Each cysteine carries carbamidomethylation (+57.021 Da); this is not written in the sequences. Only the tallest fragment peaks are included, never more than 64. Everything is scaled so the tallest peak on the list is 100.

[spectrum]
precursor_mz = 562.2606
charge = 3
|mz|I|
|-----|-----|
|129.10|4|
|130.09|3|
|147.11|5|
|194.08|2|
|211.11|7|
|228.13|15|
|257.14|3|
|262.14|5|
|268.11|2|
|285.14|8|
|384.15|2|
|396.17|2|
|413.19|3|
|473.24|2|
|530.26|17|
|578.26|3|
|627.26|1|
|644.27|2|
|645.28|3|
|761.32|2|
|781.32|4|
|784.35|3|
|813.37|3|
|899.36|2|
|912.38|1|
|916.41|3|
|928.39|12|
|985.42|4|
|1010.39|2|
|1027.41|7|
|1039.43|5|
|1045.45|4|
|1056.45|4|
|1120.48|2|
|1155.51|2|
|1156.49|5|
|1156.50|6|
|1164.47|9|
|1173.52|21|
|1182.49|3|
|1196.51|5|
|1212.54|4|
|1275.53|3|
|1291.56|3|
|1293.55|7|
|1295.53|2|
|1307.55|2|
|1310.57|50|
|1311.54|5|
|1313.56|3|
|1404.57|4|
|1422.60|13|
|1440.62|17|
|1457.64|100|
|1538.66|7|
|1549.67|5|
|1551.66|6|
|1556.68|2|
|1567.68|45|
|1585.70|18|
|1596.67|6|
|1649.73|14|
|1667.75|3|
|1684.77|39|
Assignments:
m/z 129.10: y1-H2O
m/z 130.09: y1-NH3
m/z 147.11: y1
m/z 211.11: b2-NH3
m/z 228.13: b2
m/z 257.14: int FH-CO
m/z 262.14: y2
m/z 285.14: int FH
m/z 384.15: int DGPN
m/z 413.19: int QFH
m/z 473.24: y4
m/z 530.26: y5
m/z 578.26: b9++
m/z 645.28: y6
m/z 761.32: b13-NH3++
m/z 784.35: y13-H2O++
m/z 916.41: y8
m/z 1155.51: b9
m/z 1156.49: y10-NH3
m/z 1173.52: y10
m/z 1212.54: b10
m/z 1293.55: y11-NH3
m/z 1310.57: y11
m/z 1440.62: y12-NH3
m/z 1457.64: y12
m/z 1538.66: b13
m/z 1567.68: y13-H2O
m/z 1585.70: y13
m/z 1684.77: p
Assignment: VQFHQERDDGPNDK
Estimated probability: 99%
Other candidates: -
Mods: none
Chemical formula: C70H105N23O26
Share of listed intensity explained: 73%
Bond coverage: 10 of 13
Source protein: Far upstream element-binding protein 3 isoform X1 (LOC113494229, A0A7E5VJ04)
Precursor neutral mass: 1683.760 Da
Residues the ladder does not order: Q5-E6, R7-D8, P11-N12

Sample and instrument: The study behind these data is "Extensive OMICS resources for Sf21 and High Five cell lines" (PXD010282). Organisms in this study: Spodoptera frugiperda and Trichoplusia ni. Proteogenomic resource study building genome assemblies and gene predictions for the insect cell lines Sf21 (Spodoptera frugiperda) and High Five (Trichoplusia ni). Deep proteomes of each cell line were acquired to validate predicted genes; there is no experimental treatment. Sample conditions: strain: High Five; material: cells; extract: tryptic peptides, high pH reversed-phase prefractionated; method: MaxQuant Andromeda peak list, HCD FTMS. The peptides come from proteins digested with trypsin. Where isotope peaks gave a fragment's charge, it was converted to its singly charged m/z.